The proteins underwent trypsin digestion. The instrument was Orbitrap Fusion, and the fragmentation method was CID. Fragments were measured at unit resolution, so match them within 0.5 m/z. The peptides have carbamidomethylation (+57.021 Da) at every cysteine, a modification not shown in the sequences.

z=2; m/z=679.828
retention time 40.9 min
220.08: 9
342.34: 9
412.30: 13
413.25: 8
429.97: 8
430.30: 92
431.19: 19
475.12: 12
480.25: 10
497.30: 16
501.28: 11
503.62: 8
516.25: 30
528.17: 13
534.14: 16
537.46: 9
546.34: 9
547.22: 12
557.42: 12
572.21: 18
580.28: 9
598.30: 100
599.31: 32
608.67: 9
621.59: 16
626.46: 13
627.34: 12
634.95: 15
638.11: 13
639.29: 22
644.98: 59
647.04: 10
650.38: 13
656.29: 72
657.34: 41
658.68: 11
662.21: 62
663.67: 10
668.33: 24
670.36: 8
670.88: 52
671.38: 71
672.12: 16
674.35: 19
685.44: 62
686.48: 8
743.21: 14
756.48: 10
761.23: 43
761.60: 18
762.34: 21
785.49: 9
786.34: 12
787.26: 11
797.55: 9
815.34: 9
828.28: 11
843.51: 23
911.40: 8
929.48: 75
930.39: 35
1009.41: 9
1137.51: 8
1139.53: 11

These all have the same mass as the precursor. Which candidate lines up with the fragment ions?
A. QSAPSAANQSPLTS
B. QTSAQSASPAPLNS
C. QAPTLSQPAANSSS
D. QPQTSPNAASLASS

B; QTSAQSASPAPLNS. Match counts for b and y ions: 0 for A, 12 for B, 2 for C and 1 for D.

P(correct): 99%
Annotated peaks: y6 at 598.30 | y4 at 430.30 | b10 at 929.48 | b7-H2O at 656.29 | y7 at 685.44 | precursor-H2O++ at 670.88 | b7-H2O iso1 at 657.34 | b10 iso1 at 930.39 | y6 iso1 at 599.31 | b5 at 516.25 | y7-NH3 at 668.33 | y9 at 843.51 | b7 at 674.35 | y4 iso1 at 431.19 | y4-H2O at 412.30 | y5 at 501.28 | b12 at 1139.53 | y8 at 756.48 | b11-NH3 at 1009.41 | y2 at 220.08 | b10-H2O at 911.40 | y7 iso1 at 686.48